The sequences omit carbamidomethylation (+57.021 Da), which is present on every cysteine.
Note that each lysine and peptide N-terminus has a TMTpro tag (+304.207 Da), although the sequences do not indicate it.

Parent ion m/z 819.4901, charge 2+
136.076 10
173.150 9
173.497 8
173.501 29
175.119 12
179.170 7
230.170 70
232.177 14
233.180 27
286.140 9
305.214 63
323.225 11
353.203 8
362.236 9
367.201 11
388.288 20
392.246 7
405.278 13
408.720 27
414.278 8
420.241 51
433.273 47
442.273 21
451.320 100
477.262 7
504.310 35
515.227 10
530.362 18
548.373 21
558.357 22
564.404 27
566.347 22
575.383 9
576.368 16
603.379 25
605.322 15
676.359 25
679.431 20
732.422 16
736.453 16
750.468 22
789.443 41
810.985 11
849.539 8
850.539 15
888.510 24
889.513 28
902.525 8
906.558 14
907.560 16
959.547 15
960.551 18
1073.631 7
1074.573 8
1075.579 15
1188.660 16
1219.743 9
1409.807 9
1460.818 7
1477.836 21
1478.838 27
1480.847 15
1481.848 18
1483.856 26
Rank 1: QAVEGLGDLK (near certain)
Chemical formula: C60[13C]14H126N14[15N]4O22; Calculated monoisotopic mass: 1636.9645 Da; Precursor mass error: +0.7 ppm; Matched intensity: 39%; Bonds covered: 9 of 9; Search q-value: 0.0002; Neutral mass: 1636.966 Da; Order not fixed by the main ion series: none
Labelled peaks:
286.140  int VEG
305.214  intact tag
405.278  a1
433.273  b1
451.320  y1
504.310  b2
564.404  y2
575.383  a3
603.379  b3
679.431  y3
732.422  b4
736.453  y4
789.443  b5
849.539  y5
902.525  b6
906.558  y6
907.560  y6 iso1
959.547  b7
960.551  b7 iso1
1074.573  b8

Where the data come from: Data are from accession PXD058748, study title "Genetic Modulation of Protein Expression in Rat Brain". The sample originates from Rattus norvegicus. Recorded for this sample: material: whole brain. The digesting enzyme was trypsin. Tandem mass spectra were obtained on Orbitrap Fusion by means of HCD fragmentation.